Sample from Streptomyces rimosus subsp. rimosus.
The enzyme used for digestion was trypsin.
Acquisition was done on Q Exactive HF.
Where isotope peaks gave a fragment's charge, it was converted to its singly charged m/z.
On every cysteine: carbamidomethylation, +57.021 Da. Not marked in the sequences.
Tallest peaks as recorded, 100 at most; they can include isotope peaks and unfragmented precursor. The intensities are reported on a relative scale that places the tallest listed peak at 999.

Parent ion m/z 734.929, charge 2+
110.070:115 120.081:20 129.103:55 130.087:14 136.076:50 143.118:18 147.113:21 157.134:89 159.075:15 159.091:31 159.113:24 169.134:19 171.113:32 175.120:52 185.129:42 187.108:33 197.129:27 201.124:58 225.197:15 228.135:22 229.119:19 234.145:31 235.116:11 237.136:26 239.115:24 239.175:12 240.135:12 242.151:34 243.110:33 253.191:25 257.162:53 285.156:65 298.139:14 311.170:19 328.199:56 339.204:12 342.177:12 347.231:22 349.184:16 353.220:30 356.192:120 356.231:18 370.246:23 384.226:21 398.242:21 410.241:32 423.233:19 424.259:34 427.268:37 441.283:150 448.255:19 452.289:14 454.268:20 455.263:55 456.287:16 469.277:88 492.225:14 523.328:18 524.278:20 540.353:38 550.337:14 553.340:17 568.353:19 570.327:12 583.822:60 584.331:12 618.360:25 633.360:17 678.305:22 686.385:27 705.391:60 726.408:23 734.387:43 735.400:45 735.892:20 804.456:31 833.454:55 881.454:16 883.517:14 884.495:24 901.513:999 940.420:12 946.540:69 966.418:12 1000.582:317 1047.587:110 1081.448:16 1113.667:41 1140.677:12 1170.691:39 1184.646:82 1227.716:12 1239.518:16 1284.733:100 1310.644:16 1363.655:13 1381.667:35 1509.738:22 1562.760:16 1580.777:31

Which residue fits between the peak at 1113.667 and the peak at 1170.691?
Gap: 57.024 | Match: glycine (G) | Residue mass: 57.021

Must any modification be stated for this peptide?
No reportable modification.

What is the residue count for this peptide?
Number of residues: 16.

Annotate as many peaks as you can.
143.12 [int(LG-CO)], 157.13 [a2], 159.08 [int(SA)], 159.11 [int(VS-CO)], 169.13 [int(VP-CO)], 171.11 [int(LG)], 175.12 [y1], 185.13 [b2], 187.11 [int(VS)], 197.13 [int(VP)], 228.14 [int(LGG)], 242.15 [b3], 285.16 [int(LGGG)], 328.20 [a5], 349.18 [y3], 356.19 [b5], 441.28 [a6], 448.26 [y4], 454.27 [int(PVSAV)], 469.28 [b6], 540.35 [a7], 550.34 [b7-H2O], 553.34 [int(PVSAVV)], 568.35 [b7], 618.36 [y6], 705.39 [y7], 804.46 [y8], 901.51 [y9], 1000.58 [y10], 1113.67 [y11], 1170.69 [y12], 1227.72 [y13], 1284.73 [y14]

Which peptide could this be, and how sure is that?
ALGGGIVPVSAVVSSR [0.99]